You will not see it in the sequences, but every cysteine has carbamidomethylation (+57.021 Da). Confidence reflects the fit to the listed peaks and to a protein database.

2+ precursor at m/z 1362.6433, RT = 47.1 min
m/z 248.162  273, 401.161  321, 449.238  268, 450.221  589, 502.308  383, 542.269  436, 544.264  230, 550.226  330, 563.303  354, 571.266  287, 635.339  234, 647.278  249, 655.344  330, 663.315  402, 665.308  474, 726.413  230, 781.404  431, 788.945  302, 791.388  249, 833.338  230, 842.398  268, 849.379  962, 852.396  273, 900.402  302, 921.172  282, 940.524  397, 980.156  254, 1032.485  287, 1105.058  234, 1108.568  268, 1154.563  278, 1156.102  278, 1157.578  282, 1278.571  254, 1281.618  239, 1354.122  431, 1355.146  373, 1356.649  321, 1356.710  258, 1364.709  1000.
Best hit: TPMGYLGEPSDIADAVYYFALSESK [good, 90%]
Molecular formula: C124H182N26O41S; Monoisotopic mass: 2723.2677 Da; Bond coverage: 6 of 24; Order not fixed by the main ion series: T1-Y5, G7-E8, P9-Y18, F19-A20, S22-K25
Explained peaks:
y4+: 450.221
b5+: 550.226
y5+: 563.303
b6+: 663.315
y7+: 781.404
b8+: 849.379
prec-NH3++: 1354.122

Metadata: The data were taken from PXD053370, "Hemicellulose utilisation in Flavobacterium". The sample derives from Flavobacterium sp. F52. Sample details: strain: DSM2064 (UW101); material: whole cells; medium: minimal A medium with xyloglucan. Proteins were digested with trypsin. MS/MS acquired on Orbitrap Fusion.